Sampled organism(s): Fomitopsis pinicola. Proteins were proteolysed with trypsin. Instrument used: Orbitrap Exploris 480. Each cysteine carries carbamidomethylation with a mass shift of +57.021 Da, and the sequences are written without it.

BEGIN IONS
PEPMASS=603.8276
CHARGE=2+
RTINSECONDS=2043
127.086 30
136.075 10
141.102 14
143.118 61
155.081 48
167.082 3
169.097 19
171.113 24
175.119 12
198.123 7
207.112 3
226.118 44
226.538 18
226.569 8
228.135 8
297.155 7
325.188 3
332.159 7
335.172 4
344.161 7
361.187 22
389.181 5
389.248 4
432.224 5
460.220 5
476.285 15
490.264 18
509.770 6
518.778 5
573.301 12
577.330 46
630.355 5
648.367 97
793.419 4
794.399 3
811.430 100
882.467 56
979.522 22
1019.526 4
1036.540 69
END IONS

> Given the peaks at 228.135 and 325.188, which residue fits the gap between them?
Peak-to-peak difference 97.053; matches proline (P), residue mass 97.053.

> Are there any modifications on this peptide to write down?
None.

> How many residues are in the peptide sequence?
The peptide has 12 residues.

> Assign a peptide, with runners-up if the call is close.
AVGPAYATSTIR 99%

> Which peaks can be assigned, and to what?
175.119 [y1] | 389.248 [y3] | 476.285 [y4] | 577.330 [y5] | 648.367 [y6] | 811.430 [y7] | 882.467 [y8] | 979.522 [y9] | 490.264 [y9++] | 1036.540 [y10] | 518.778 [y10++] | 171.113 [b2] | 228.135 [b3] | 325.188 [b4] | 630.355 [y6-H2O] | 793.419 [y7-H2O] | 794.399 [y7-NH3] | 509.770 [y10-H2O++] | 143.118 [a2] | 127.086 [internal GP-CO] | 141.102 [internal PA-CO] | 155.081 [internal GP] | 169.097 [internal PA] | 226.118 [internal GPA] | 332.159 [internal PAY] | 389.181 [internal GPAY] | 136.075 [immonium Y]

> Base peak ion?
The peak at m/z 811.430 comes from y7, that is, the last 7 residues (YATSTIR), charge 1+.

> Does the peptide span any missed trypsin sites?
Zero missed sites.